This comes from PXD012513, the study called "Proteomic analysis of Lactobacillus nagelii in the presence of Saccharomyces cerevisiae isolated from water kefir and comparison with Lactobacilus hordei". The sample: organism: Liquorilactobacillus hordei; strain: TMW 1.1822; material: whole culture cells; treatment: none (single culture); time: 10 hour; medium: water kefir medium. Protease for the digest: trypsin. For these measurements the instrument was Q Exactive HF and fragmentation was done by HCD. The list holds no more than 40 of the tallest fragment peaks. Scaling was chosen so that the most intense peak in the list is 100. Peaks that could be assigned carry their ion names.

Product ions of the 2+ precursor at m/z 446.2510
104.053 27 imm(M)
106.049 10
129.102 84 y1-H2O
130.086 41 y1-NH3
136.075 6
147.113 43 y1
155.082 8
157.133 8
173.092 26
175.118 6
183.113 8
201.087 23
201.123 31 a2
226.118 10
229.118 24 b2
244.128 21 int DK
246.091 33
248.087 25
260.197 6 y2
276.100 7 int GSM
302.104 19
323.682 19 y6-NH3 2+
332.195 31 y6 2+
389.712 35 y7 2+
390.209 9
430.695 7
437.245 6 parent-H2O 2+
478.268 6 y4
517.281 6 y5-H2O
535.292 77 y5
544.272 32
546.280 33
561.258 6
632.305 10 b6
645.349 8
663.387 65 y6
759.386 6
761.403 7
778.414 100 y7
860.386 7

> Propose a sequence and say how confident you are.
#1 IDKGSMLK [99%]

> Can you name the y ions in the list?
y1, y2, y4, y5, y6 and y7.

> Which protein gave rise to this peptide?
Chemotaxis protein CheA (cheA, A0A0A7RFM3, Liquorilactobacillus hordei), residues 179 to 186; the same sequence is also encoded elsewhere (other genes: 1).

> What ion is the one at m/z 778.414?
m/z 778.414 corresponds to y7, i.e. the last 7 residues (DKGSMLK), charge 1+.

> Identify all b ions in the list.
b2 and b6.